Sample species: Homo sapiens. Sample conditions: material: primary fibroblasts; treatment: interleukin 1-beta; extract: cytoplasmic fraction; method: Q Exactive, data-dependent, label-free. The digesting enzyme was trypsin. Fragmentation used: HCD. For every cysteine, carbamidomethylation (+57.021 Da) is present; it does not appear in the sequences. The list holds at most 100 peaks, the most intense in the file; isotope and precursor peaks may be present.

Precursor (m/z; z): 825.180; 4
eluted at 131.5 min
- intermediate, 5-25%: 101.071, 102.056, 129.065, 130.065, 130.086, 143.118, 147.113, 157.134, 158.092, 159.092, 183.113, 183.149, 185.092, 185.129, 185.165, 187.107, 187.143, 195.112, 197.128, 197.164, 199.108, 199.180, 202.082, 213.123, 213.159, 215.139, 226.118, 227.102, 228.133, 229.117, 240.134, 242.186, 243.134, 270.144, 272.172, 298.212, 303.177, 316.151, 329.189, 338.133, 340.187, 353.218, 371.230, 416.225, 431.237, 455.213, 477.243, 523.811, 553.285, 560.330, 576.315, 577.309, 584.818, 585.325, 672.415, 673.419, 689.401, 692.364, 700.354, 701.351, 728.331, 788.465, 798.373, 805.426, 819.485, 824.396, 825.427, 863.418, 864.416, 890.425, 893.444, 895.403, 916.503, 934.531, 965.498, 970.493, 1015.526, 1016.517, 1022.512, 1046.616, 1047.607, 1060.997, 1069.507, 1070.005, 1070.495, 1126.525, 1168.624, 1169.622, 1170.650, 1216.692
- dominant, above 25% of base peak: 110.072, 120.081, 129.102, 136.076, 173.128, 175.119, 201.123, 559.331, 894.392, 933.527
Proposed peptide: KIEPELDGSAQVTSHDASTNGLINFIKQQR picked at isotope +1
Probability: 90%
PTMs: none
Elemental formula: C141H230N42O49
Matched intensity: 33%
Backbone bonds with an ion: 12 of 29
Neutral mass: 3296.691 Da (M+1 peak)
Order not shown by the fragments: K1-I2, P4-V12, T13-G21
Fragment ions:
  101.07 imm. Q
  102.06 imm. E
  110.07 imm. H
  120.08 imm. F
  158.09 y1-NH3
  175.12 y1
  242.19 b2
  303.18 y2
  340.19 int IEP
  353.22 b3-H2O
  371.23 b3
  431.24 y3
  455.21 int PELD
  523.81 y8 2+
  559.33 y4
  560.33 y4 13C
  672.42 y5
  673.42 y5 13C
  819.49 y6
  916.50 y7-NH3
  933.53 y7
  934.53 y7 13C
  1015.53 y18 2+
  1022.51 b10-H2O
  1046.62 y8
  1061.00 b21-NH3 2+
  1069.51 b21 2+
  1070.01 b21 2+ 13C